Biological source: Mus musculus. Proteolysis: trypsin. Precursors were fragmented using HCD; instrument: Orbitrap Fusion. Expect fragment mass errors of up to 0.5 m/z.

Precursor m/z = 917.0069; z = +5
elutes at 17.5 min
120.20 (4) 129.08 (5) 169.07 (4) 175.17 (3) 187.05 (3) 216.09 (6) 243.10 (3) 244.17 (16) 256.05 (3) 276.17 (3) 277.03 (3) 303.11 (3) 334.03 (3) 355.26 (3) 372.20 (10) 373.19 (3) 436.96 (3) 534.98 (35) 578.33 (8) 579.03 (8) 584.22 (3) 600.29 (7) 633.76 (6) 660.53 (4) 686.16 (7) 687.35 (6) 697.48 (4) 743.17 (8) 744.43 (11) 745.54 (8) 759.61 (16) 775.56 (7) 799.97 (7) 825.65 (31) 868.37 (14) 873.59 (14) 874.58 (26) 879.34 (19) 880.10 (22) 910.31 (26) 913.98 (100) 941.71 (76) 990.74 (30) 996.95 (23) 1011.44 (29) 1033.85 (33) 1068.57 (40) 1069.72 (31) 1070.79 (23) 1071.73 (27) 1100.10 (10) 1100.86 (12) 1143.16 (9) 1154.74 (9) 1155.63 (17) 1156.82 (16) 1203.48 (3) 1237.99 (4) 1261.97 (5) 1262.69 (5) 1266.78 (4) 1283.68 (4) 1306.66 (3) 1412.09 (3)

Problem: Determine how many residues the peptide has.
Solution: Residue count: 40.

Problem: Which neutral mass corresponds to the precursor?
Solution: 4579.998 Da. Working: subtract the proton mass 1.00728 from the m/z, then multiply by 5.

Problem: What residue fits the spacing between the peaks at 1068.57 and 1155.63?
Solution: The gap amounts to 87.06; the matching residue is serine (S) at residue mass 87.03.

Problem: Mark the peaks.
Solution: y2 244.17, y3 372.20, y6 744.43, y7++ 436.96, y9 1068.57, y9++ 534.98, y10 1155.63, y10++ 578.33, y11 1283.68, y13++ 743.17, b2 187.05, b3 334.03, b5 600.29, b20+++ 759.61, b25+++ 941.71, b26+++ 990.74, b29+++ 1100.10, b30+++ 1143.16, y1-H2O 129.08, y3-NH3 355.26, y11-NH3 1266.78, b2-H2O 169.07, immonium F 120.20, y3 isotope 373.19, y9 isotope 1069.72

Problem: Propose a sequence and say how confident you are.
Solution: GEFEHSETREGETQSGTFEHESQSDFQNSQSPVQEQDKPK - 0.99